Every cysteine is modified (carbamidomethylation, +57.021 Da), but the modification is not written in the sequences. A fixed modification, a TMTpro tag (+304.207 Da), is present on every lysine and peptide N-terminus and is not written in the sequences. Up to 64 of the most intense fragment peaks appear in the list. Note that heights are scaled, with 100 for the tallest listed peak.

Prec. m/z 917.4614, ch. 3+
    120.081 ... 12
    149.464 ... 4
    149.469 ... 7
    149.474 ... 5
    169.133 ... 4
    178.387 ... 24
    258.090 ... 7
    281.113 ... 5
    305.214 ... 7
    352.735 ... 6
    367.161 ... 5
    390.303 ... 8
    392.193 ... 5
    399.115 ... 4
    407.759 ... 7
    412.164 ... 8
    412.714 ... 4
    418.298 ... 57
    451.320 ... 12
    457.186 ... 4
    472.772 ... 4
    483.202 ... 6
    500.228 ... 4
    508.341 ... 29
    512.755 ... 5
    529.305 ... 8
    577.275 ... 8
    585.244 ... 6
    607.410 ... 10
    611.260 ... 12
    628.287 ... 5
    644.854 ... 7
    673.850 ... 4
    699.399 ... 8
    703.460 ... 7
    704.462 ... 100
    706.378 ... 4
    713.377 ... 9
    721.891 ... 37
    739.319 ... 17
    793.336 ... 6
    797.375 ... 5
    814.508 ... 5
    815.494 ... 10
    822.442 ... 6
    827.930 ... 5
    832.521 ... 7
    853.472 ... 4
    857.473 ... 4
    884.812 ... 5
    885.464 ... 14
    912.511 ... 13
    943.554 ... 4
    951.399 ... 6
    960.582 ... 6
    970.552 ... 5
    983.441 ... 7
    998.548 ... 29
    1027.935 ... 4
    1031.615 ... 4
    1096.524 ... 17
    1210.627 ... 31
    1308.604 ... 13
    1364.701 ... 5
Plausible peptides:
1. LPS[Phospho]DGELPDPGPCAQQPVGK	0.99
Molecular formula: C104[13C]14H191N26[15N]4O40PS; Protein's organism: Mus musculus; Residues whose order the peaks leave open: P2-D4, G5-E6, P8-D9, P10-G11, P12-C13
Peak annotations:
    120.081 ... 12 "unassigned"
    149.464 ... 4 "unassigned"
    149.469 ... 7 "unassigned"
    149.474 ... 5 "unassigned"
    169.133 ... 4 "unassigned"
    178.387 ... 24 "unassigned"
    258.090 ... 7 "internal PC"
    281.113 ... 5 "unassigned"
    305.214 ... 7 "cleaved tag"
    352.735 ... 6 "y4^2"
    367.161 ... 5 "internal PDPG"
    390.303 ... 8 "a1"
    392.193 ... 5 "unassigned"
    399.115 ... 4 "unassigned"
    407.759 ... 7 "unassigned"
    412.164 ... 8 "internal PGPC"
    412.714 ... 4 "unassigned"
    418.298 ... 57 "b1"
    451.320 ... 12 "y1"
    457.186 ... 4 "internal PCAQ"
    472.772 ... 4 "unassigned"
    483.202 ... 6 "internal PGPCA"
    500.228 ... 4 "unassigned"
    508.341 ... 29 "y2"
    512.755 ... 5 "unassigned"
    529.305 ... 8 "unassigned"
    577.275 ... 8 "unassigned"
    585.244 ... 6 "internal PCAQQ"
    607.410 ... 10 "y3"
    611.260 ... 12 "internal PGPCAQ"
    628.287 ... 5 "unassigned"
    644.854 ... 7 "y9^2"
    673.850 ... 4 "unassigned"
    699.399 ... 8 "b4-H3PO4"
    703.460 ... 7 "unassigned"
    704.462 ... 100 "y4"
    706.378 ... 4 "unassigned"
    713.377 ... 9 "y11-NH3^2"
    721.891 ... 37 "y11^2"
    739.319 ... 17 "unassigned"
    793.336 ... 6 "unassigned"
    797.375 ... 5 "b4"
    814.508 ... 5 "unassigned"
    815.494 ... 10 "y5-NH3"
    822.442 ... 6 "unassigned"
    827.930 ... 5 "y13^2"
    832.521 ... 7 "y5"
    853.472 ... 4 "unassigned"
    857.473 ... 4 "unassigned"
    884.812 ... 5 "unassigned"
    885.464 ... 14 "b6-H3PO4"
    912.511 ... 13 "unassigned"
    943.554 ... 4 "y6-NH3"
    951.399 ... 6 "unassigned"
    960.582 ... 6 "y6"
    970.552 ... 5 "unassigned"
    983.441 ... 7 "b6"
    998.548 ... 29 "b7-H3PO4"
    1027.935 ... 4 "unassigned"
    1031.615 ... 4 "y7"
    1096.524 ... 17 "b7"
    1210.627 ... 31 "b9-H3PO4"
    1308.604 ... 13 "b9"
    1364.701 ... 5 "b11-H3PO4"

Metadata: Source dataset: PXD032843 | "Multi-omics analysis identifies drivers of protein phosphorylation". Sample from Mus musculus. Experimental condition: strain: Collaborative Cross strains (mixed in multiplex); material: kidney; treatment: fasted 6 hours; extract: Fe-NTA phosphopeptide enrichment; multiplexed samples: male and female mice of 58 Collaborative Cross strains plus pooled reference. The sample was digested using trypsin. Fragmentation technique: HCD.